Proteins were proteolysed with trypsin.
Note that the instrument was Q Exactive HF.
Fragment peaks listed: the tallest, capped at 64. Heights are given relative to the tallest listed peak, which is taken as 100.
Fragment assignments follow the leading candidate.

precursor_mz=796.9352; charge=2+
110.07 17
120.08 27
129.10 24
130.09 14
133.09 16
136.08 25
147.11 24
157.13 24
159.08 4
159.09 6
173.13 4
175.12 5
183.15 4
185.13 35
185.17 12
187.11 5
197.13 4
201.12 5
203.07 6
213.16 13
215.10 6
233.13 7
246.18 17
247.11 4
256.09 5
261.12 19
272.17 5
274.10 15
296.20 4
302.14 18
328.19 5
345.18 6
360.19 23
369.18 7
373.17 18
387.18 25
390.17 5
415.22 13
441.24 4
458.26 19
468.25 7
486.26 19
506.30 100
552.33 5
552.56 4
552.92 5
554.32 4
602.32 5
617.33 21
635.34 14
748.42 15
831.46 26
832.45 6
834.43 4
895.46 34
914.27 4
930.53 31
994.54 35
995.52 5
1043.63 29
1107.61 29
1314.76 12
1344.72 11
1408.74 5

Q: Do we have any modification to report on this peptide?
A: Affirmative: oxidation on M8.

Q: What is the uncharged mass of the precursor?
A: Subtract 1.00728 from the m/z and multiply the result by 2: 1591.856 Da.

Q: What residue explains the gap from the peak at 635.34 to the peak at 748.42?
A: The gap is 113.08, which matches leucine or isoleucine (L/I), residue mass 113.08.

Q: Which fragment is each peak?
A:
y1 147.11
y2 246.18
y4 506.30
y5 635.34
y6 748.42
y7 895.46
y8 994.54
y9 1107.61
y9 2+ 554.32
y12 1408.74
b2 185.13
b4 387.18
b5 486.26
y1-H2O 129.10
y1-NH3 130.09
y5-H2O 617.33
y7-CH4SO 831.46
b4-H2O 369.18
b5-H2O 468.25
a2 157.13
a5 458.26
int(AS) 159.08
int(VL-CO) 185.17
int(DV-CO) 187.11
int(SD) 203.07
int(VL) 213.16
int(DV) 215.10
int(PY-CO) 233.13
int(VM(ox)) 247.11
int(ASD-H2O) 256.09
int(PY) 261.12
int(ASD) 274.10
int(SDV) 302.14
int(DVL) 328.19
int(LVM(ox)) 360.19
int(ASDV) 373.17
int(M(ox)IE) 390.17
int(SDVL) 415.22
immonium Y 136.08

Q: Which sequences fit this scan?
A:
1. LASDVLVM(ox)IEPYVK, probability 99%

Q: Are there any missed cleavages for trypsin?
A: Missed sites: 0.

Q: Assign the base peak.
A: At m/z 506.30: y4, corresponding to the last 4 residues (PYVK), charge 1+.

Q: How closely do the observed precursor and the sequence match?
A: The m/z calculates to 796.9338, so the error is +1.7 ppm.